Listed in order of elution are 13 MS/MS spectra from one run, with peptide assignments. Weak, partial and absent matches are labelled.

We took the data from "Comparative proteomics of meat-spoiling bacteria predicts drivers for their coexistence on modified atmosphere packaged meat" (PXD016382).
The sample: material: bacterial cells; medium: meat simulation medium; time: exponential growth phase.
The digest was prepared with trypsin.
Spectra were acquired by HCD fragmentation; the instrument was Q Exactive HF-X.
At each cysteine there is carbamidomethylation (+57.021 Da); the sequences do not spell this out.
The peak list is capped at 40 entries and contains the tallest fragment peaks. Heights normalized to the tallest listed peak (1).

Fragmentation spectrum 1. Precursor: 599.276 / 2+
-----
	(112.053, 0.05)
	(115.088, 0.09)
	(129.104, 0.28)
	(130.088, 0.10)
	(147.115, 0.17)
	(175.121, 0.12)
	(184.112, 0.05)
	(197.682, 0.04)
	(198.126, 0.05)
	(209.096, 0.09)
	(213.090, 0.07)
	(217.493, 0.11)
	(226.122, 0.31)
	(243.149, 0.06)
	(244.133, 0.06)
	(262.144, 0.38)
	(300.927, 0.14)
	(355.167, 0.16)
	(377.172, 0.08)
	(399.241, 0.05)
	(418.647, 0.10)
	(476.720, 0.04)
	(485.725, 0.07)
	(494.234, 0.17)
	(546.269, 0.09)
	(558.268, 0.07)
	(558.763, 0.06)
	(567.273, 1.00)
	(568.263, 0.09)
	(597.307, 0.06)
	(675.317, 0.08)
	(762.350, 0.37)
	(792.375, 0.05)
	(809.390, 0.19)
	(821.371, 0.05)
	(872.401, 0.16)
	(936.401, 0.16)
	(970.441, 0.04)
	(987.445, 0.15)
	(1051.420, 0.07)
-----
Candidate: RIESM(ox)GMDDK
Estimated confidence: 65%
Other candidates: RIESMGM(ox)DDK 25%
The site of the modification is ambiguous.
Ion assignments for the leading candidate:
m/z 129.104: y1-H2O+
m/z 130.088: y1-NH3+
m/z 147.115: y1+
m/z 244.133: y2-H2O+
m/z 262.144: y2+
m/z 377.172: y3+
m/z 399.241: b3+
m/z 567.273: prec-CH4SO++
m/z 821.371: b7+
m/z 872.401: b8-CH4SO+
m/z 936.401: b8+
m/z 1051.420: b9+

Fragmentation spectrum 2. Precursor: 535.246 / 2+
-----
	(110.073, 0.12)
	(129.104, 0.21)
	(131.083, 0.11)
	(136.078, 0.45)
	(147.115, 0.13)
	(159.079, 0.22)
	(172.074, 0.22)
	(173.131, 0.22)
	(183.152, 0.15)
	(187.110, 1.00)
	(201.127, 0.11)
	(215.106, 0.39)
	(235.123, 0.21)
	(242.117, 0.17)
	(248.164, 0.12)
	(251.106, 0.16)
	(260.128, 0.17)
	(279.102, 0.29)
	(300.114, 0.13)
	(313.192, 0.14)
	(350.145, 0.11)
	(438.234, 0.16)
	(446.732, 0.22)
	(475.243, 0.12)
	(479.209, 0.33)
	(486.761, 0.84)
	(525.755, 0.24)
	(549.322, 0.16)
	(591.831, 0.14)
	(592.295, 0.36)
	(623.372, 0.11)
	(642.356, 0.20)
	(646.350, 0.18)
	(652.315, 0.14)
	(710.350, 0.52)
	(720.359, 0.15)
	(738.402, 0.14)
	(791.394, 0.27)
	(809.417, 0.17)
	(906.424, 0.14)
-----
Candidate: YDAQLSCGR
Estimated confidence: 90%
Modifications: only the fixed ones; Elemental formula: C43H68N14O16S; Matched intensity: 25%; Bond coverage: 5 of 8
Ion assignments:
m/z 136.078: immonium Y
m/z 251.106: a2+
m/z 279.102: b2+
m/z 313.192: internal AQL
m/z 350.145: b3+
m/z 479.209: y4+
m/z 592.295: y5+
m/z 720.359: y6+
m/z 791.394: y7+
m/z 906.424: y8+

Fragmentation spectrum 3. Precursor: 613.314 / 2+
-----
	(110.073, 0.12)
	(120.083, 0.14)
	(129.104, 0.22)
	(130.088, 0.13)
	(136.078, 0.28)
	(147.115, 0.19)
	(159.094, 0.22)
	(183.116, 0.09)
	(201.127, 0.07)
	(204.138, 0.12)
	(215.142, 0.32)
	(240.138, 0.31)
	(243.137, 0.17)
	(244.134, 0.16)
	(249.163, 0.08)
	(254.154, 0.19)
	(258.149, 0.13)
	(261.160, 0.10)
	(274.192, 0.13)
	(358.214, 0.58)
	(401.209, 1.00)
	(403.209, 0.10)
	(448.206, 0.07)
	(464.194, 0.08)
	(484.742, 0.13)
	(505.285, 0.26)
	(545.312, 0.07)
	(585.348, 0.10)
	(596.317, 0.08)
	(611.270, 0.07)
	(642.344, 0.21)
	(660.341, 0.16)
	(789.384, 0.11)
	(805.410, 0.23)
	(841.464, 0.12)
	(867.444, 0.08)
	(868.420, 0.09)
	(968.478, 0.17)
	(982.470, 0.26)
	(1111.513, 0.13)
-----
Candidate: GSLYYHFPGGK
Estimated confidence: 99%
Modifications: none; Elemental formula: C59H80N14O15; Matched intensity: 54%; Bond coverage: 8 of 10
Ion assignments:
m/z 110.073: immonium H
m/z 120.083: immonium F
m/z 129.104: y1-H2O+
m/z 130.088: y1-NH3+
m/z 136.078: immonium Y
m/z 147.115: y1+
m/z 183.116: internal SL-H2O
m/z 201.127: internal SL
m/z 204.138: y2+
m/z 240.138: b3-H2O+
m/z 244.134: y3-NH3+
m/z 258.149: b3+
m/z 261.160: y3+
m/z 358.214: y4+
m/z 403.209: y7++
m/z 448.206: internal YHF
m/z 484.742: y8++
m/z 505.285: y5+
m/z 611.270: internal YYHF
m/z 642.344: y6+
m/z 805.410: y7+
m/z 868.420: b7+
m/z 968.478: y8+

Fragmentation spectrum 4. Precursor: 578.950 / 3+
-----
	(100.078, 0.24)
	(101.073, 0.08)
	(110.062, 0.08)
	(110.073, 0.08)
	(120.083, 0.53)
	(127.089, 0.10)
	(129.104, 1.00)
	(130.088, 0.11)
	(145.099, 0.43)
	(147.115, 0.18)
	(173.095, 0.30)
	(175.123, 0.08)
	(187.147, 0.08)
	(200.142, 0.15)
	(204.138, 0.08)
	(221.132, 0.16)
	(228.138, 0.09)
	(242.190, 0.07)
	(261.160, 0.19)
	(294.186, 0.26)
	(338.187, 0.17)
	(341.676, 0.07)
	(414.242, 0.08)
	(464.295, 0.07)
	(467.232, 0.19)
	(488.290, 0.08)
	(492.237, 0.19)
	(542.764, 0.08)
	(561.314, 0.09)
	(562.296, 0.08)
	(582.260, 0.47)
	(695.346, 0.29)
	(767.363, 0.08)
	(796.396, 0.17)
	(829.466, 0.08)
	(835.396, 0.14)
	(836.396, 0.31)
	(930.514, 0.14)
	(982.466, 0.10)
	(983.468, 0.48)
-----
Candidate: GELHCIGATTLDEYR
Estimated confidence: 90%
Modifications: only the fixed ones; Elemental formula: C73H115N21O26S; Matched intensity: 20%; Bond coverage: 7 of 14
Ion assignments:
m/z 110.073: immonium H
m/z 175.123: y1+
m/z 338.187: y2+
m/z 467.232: y3+
m/z 582.260: y4+
m/z 695.346: y5+
m/z 767.363: b7+
m/z 796.396: y6+

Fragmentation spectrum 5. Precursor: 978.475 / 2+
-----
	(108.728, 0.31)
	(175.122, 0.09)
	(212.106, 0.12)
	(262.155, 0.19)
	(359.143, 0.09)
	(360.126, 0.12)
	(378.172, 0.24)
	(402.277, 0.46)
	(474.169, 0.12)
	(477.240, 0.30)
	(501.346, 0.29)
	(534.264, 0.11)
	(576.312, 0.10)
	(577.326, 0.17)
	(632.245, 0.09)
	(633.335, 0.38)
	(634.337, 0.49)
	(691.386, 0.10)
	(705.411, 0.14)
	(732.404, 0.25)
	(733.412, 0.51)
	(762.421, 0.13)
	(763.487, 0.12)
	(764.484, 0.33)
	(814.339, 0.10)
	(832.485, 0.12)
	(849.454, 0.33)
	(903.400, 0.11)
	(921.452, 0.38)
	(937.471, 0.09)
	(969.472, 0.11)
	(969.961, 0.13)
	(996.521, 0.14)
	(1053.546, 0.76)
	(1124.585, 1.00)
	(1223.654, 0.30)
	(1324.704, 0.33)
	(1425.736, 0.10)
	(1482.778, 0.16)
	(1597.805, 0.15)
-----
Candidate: NPM(ox)DGTTVAGFSANTTISR
Estimated confidence: 99%
Modifications: oxidation on M3; Elemental formula: C80H130N24O31S; Matched intensity: 52%; Bond coverage: 14 of 18
Ion assignments:
m/z 175.122: y1+
m/z 212.106: b2+
m/z 262.155: y2+
m/z 359.143: b3+
m/z 360.126: internal PM(ox)D
m/z 474.169: b4+
m/z 632.245: b6+
m/z 691.386: y6+
m/z 762.421: y7+
m/z 849.454: y8+
m/z 903.400: b9+
m/z 921.452: y18++
m/z 969.472: prec-H2O++
m/z 969.961: prec-NH3++
m/z 996.521: y9+
m/z 1053.546: y10+
m/z 1124.585: y11+
m/z 1223.654: y12+
m/z 1324.704: y13+
m/z 1482.778: y15+
m/z 1597.805: y16+

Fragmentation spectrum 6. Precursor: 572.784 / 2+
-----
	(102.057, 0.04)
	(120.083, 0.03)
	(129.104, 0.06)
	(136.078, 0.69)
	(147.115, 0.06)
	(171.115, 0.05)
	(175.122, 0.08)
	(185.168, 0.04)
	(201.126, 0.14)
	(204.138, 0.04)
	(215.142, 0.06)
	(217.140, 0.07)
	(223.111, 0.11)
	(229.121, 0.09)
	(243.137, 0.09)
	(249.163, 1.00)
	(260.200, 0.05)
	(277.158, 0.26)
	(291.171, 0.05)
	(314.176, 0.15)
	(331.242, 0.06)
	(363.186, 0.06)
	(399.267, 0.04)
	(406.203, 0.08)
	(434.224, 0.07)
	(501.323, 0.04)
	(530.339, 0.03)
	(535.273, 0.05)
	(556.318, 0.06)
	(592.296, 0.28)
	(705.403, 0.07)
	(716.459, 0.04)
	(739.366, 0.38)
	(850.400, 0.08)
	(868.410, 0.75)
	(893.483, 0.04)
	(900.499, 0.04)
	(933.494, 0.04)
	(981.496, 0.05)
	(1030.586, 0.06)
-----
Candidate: YIEFGTAGMR
Estimated confidence: 99%
Modifications: none; Elemental formula: C51H77N13O15S; Matched intensity: 74%; Bond coverage: 8 of 9
Ion assignments:
m/z 102.057: immonium E
m/z 120.083: immonium F
m/z 136.078: immonium Y
m/z 175.122: y1+
m/z 215.142: internal IE-CO
m/z 243.137: internal IE
m/z 249.163: a2+
m/z 277.158: b2+
m/z 363.186: y3+
m/z 406.203: b3+
m/z 434.224: y4+
m/z 535.273: y5+
m/z 592.296: y6+
m/z 739.366: y7+
m/z 850.400: y8-H2O+
m/z 868.410: y8+
m/z 981.496: y9+

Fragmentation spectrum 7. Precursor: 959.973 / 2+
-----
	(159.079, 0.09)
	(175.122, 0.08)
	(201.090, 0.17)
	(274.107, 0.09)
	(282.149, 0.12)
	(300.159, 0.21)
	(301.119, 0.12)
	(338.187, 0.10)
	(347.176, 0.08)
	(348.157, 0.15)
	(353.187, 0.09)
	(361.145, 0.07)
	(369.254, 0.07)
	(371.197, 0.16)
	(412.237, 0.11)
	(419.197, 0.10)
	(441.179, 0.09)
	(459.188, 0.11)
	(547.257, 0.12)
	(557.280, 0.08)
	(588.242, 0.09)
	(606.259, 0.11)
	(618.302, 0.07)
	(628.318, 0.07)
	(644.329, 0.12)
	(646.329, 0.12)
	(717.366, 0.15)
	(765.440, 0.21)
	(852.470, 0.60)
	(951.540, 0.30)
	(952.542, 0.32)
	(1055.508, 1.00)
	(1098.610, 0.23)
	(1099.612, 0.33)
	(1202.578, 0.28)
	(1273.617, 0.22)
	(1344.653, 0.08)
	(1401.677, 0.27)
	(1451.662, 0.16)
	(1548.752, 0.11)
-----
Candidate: EAVAFGAAFPGAADTMHQK
Estimated confidence: 99%
Modifications: none; Elemental formula: C85H127N23O26S; Matched intensity: 49%; Bond coverage: 10 of 18
Ion assignments:
m/z 201.090: b2+
m/z 282.149: b3-H2O+
m/z 300.159: b3+
m/z 347.176: internal AFGA
m/z 353.187: b4-H2O+
m/z 371.197: b4+
m/z 412.237: y3+
m/z 557.280: b6-H2O+
m/z 628.318: b7-H2O+
m/z 644.329: y5+
m/z 646.329: b7+
m/z 717.366: b8+
m/z 1055.508: y10+
m/z 1202.578: y11+
m/z 1273.617: y12+
m/z 1344.653: y13+
m/z 1401.677: y14+
m/z 1548.752: y15+

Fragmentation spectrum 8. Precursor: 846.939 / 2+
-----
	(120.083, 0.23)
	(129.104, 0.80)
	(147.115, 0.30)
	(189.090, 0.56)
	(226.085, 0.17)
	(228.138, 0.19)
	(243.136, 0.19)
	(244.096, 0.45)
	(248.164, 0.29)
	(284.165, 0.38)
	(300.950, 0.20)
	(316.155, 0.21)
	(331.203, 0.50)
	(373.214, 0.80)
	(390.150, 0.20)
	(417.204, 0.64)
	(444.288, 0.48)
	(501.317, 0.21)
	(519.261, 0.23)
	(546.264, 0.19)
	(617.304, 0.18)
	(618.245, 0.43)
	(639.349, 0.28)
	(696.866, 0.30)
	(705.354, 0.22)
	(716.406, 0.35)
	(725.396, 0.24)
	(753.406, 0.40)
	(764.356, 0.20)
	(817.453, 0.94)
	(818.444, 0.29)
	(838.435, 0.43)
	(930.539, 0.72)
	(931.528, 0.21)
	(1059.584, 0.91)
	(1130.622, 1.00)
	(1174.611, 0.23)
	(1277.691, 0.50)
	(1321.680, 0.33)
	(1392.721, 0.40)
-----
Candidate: NEKFDQLINDVETK
Estimated confidence: 99%
Modifications: none; Elemental formula: C73H117N19O27; Matched intensity: 34%; Bond coverage: 9 of 13
Ion assignments:
m/z 120.083: immonium F
m/z 129.104: y1-H2O+
m/z 147.115: y1+
m/z 226.085: b2-H2O+
m/z 244.096: b2+
m/z 248.164: y2+
m/z 519.261: b4+
m/z 705.354: y6+
m/z 725.396: y12++
m/z 818.444: y7+
m/z 838.435: prec-NH3++
m/z 931.528: y8+
m/z 1059.584: y9+
m/z 1174.611: y10+
m/z 1321.680: y11+

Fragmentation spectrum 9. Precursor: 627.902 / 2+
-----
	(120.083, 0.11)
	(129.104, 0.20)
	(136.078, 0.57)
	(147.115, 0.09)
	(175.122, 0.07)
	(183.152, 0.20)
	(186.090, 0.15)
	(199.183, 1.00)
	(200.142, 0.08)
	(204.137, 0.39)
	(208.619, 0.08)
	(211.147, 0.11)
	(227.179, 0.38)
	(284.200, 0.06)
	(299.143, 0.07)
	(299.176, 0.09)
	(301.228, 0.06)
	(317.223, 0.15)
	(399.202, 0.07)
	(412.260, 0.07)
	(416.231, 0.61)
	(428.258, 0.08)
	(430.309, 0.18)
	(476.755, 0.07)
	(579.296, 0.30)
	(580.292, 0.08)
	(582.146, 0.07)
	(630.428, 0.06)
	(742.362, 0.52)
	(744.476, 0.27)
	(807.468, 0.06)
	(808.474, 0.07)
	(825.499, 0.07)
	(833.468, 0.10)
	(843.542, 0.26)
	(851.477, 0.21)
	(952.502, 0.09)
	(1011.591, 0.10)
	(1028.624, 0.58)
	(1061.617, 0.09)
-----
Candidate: LLGQVNTVLIGK
Estimated confidence: 99%
Modifications: none; Elemental formula: C57H103N15O16; Matched intensity: 55%; Bond coverage: 9 of 11
Ion assignments:
m/z 129.104: y1-H2O+
m/z 147.115: y1+
m/z 186.090: internal GQ
m/z 199.183: a2+
m/z 204.137: y2+
m/z 227.179: b2+
m/z 284.200: b3+
m/z 299.176: internal LGQ
m/z 317.223: y3+
m/z 399.202: internal GQVN
m/z 412.260: b4+
m/z 428.258: internal NTVL
m/z 430.309: y4+
m/z 630.428: y6+
m/z 744.476: y7+
m/z 808.474: b8-NH3+
m/z 825.499: b8+
m/z 843.542: y8+
m/z 1011.591: y10-NH3+
m/z 1028.624: y10+

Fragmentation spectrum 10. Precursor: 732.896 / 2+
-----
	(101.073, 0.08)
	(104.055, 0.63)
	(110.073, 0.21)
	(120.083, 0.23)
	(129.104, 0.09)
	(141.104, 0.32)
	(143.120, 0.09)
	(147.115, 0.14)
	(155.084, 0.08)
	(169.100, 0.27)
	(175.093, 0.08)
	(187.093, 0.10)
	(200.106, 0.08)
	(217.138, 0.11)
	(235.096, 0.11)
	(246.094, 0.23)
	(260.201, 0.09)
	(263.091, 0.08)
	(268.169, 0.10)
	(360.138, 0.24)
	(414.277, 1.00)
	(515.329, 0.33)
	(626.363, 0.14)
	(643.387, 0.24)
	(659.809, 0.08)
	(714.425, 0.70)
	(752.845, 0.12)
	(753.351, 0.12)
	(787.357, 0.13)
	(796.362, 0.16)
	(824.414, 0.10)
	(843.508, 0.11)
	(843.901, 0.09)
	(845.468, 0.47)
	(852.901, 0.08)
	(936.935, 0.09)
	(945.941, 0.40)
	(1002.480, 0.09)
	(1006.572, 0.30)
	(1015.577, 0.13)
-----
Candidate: MNNVYDVQQLLK
Estimated confidence: 90%
Modifications: none; Elemental formula: C64H105N17O20S; Matched intensity: 23%; Bond coverage: 6 of 11
Ion assignments:
m/z 101.073: immonium Q
m/z 104.055: immonium M
m/z 129.104: y1-H2O+
m/z 147.115: y1+
m/z 246.094: b2+
m/z 260.201: y2+
m/z 360.138: b3+
m/z 843.508: y7+
m/z 1006.572: y8+

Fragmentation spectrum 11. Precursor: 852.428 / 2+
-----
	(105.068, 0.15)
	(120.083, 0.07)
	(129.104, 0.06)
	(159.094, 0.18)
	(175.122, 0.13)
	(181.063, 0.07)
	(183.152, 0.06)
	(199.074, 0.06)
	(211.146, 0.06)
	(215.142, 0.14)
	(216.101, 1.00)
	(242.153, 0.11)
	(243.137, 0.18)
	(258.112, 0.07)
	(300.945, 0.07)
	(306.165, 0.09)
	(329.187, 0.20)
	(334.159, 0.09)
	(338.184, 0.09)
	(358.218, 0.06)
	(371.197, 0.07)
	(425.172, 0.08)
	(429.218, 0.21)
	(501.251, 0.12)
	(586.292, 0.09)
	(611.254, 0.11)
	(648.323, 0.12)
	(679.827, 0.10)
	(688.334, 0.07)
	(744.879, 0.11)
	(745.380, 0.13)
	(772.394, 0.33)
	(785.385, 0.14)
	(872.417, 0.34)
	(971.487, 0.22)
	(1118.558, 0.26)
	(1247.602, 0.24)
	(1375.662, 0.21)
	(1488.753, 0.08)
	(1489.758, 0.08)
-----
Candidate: SQIQEFVSHFYYR
Estimated confidence: 99%
Modifications: none; Elemental formula: C80H110N20O22; Matched intensity: 68%; Bond coverage: 11 of 12
Ion assignments:
m/z 120.083: immonium F
m/z 175.122: y1+
m/z 199.074: b2-NH3+
m/z 216.101: b2+
m/z 242.153: internal QI
m/z 258.112: internal QE
m/z 329.187: b3+
m/z 338.184: y2+
m/z 371.197: internal IQE
m/z 501.251: y3+
m/z 586.292: b5+
m/z 648.323: y4+
m/z 679.827: y10-NH3++
m/z 688.334: y10++
m/z 744.879: y11++
m/z 745.380: y11++ isotope
m/z 785.385: y5+
m/z 872.417: y6+
m/z 971.487: y7+
m/z 1118.558: y8+
m/z 1247.602: y9+
m/z 1375.662: y10+
m/z 1488.753: y11+
m/z 1489.758: y11+ isotope

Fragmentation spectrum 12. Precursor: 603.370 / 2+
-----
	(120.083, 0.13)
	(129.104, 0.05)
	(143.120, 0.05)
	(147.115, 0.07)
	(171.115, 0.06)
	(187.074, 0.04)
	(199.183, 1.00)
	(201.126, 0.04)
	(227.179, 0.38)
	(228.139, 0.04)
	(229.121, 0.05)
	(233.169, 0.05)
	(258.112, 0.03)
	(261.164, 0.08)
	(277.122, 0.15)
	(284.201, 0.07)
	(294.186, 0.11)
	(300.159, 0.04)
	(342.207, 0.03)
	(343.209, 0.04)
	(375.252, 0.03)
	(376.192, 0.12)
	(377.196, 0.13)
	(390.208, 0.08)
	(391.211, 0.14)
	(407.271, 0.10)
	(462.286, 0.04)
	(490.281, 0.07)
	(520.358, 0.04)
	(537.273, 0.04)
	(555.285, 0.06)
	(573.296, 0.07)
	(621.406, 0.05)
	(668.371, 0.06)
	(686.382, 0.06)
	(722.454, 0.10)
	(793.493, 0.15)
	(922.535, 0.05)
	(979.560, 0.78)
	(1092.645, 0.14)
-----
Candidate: ILGEATTLIFK
Estimated confidence: 99%
Modifications: none; Elemental formula: C57H96N12O16; Matched intensity: 78%; Bond coverage: 10 of 10
Ion assignments:
m/z 120.083: immonium F
m/z 129.104: y1-H2O+
m/z 143.120: internal LG-CO
m/z 147.115: y1+
m/z 171.115: internal LG
m/z 187.074: internal GE
m/z 199.183: a2+
m/z 227.179: b2+
m/z 233.169: internal IF-CO
m/z 258.112: internal GEA
m/z 261.164: internal IF
m/z 284.201: b3+
m/z 294.186: y2+
m/z 300.159: internal LGE
m/z 407.271: y3+
m/z 490.281: y9++
m/z 520.358: y4+
m/z 621.406: y5+
m/z 668.371: b7-H2O+
m/z 686.382: b7+
m/z 722.454: y6+
m/z 793.493: y7+
m/z 922.535: y8+
m/z 979.560: y9+
m/z 1092.645: y10+

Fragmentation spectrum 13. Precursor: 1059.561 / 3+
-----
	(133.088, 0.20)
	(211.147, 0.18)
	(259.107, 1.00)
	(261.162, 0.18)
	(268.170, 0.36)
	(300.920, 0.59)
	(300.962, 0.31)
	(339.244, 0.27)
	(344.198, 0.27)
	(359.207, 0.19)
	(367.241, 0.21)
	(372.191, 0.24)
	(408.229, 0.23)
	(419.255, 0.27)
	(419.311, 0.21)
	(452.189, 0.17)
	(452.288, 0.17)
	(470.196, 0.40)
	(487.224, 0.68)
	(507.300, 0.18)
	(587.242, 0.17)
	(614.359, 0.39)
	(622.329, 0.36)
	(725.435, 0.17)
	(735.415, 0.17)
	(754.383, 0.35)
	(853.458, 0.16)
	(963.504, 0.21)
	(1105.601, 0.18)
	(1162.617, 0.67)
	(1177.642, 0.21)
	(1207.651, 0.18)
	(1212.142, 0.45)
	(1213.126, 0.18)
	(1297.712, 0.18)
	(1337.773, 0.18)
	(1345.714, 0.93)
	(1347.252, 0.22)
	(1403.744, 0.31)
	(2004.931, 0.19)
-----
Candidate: SGNLDPAVVPYLMEKENLTAAEVIDVFNK
Estimated confidence: 90%
Modifications: none; Elemental formula: C142H226N34O46S; Matched intensity: 61%; Bond coverage: 11 of 28
Ion assignments:
m/z 259.107: b3+
m/z 261.162: y2+
m/z 268.170: internal PAV
m/z 344.198: a4+
m/z 359.207: y6-H2O++
m/z 367.241: internal PAVV
m/z 372.191: b4+
m/z 408.229: y3+
m/z 470.196: b5-NH3+
m/z 487.224: b5+
m/z 507.300: y4+
m/z 622.329: y5+
m/z 735.415: y6+
m/z 754.383: b8+
m/z 853.458: b9+
m/z 1105.601: y10+
m/z 1162.617: y20++
m/z 1212.142: y21++
m/z 1213.126: b23-NH3++
m/z 1345.714: y24++